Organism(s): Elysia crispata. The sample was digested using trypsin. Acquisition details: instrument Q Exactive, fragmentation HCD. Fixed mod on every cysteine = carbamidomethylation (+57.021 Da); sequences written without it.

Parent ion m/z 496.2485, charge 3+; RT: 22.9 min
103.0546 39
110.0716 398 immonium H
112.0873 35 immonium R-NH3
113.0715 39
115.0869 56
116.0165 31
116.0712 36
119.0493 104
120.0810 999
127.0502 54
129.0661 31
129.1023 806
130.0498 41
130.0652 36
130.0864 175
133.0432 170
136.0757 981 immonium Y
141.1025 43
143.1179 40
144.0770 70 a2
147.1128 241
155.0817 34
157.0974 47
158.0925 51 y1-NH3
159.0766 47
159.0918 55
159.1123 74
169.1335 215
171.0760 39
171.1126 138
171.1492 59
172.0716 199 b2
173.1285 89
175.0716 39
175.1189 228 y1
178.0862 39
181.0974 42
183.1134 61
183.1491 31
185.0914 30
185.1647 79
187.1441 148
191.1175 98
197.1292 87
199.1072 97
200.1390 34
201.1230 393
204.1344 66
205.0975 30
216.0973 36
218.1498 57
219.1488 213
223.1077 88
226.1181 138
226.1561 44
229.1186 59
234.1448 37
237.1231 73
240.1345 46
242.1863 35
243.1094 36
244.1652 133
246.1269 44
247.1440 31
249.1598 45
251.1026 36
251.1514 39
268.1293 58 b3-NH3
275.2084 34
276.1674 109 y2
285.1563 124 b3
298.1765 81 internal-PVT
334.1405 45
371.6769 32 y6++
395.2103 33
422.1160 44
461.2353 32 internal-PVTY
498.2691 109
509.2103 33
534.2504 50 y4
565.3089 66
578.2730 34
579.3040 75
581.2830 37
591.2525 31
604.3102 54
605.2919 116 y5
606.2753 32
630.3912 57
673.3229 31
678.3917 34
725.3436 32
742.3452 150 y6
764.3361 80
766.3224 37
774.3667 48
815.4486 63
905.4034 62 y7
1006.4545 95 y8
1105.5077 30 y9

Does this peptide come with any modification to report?
Modifications to report: none.

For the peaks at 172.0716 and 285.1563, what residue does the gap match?
The residue mass of leucine or isoleucine (L/I) is 113.0841, which matches the gap of 113.0847.

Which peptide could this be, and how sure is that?
NGLPVTYHAEETR, 0.99

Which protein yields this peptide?
Calcium/calmodulin-dependent protein kinase II association-domain domain-containing protein (RRG08_051629, A0AAE1DR97), residues 234 to 246.

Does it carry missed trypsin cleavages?
None present.

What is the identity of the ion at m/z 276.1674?
Ion: y2. m/z: 276.1674. Corresponds to the last 2 residues (TR), charge 1+.

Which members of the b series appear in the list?
b2 and b3.